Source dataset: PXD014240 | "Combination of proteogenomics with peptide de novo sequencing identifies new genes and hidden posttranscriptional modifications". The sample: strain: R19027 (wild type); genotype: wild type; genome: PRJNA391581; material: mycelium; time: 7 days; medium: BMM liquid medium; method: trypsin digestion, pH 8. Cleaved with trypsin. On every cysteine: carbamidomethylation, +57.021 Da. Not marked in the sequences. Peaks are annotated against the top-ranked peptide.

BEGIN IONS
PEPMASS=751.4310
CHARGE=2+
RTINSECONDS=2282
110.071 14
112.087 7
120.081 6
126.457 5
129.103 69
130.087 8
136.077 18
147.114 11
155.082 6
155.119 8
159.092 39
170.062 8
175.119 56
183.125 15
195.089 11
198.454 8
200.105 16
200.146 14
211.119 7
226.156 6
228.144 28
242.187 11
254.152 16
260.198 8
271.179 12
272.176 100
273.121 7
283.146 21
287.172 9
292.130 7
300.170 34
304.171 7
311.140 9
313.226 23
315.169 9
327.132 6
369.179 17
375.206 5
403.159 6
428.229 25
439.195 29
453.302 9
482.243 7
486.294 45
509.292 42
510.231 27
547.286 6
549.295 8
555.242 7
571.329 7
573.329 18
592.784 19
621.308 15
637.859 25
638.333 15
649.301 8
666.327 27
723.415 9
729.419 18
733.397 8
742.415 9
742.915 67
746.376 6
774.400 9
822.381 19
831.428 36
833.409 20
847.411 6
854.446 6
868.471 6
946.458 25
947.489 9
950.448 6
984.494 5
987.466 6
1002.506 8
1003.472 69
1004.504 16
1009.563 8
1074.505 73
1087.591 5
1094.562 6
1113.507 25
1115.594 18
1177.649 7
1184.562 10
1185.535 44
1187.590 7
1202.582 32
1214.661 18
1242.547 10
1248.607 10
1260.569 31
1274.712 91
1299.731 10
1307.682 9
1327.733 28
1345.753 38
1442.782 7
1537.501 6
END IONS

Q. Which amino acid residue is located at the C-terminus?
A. R = arginine.

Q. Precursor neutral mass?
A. The calculation (m/z − 1.00728) × 2 returns 1500.847 Da.

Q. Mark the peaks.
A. 1274.712: y12, 742.915: p-NH3^2, 175.119: y1, 1345.753: y13, 1327.733: b13, 228.144: b2, 637.859: y12^2, 136.077: immonium Y, 1115.594: b11, 1214.661: b12, 271.179: y2-NH3, 742.415: p-H2O^2, 1002.506: b10, 549.295: b11-H2O^2, 1009.563: y9, 112.087: immonium R-NH3, 1177.649: y11, 211.119: b2-NH3, 984.494: b10-H2O, 1087.591: a11

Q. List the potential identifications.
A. RAPPAGTYTSIVLR, 99%

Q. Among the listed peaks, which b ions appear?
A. b2, b10, b11, b12 and b13.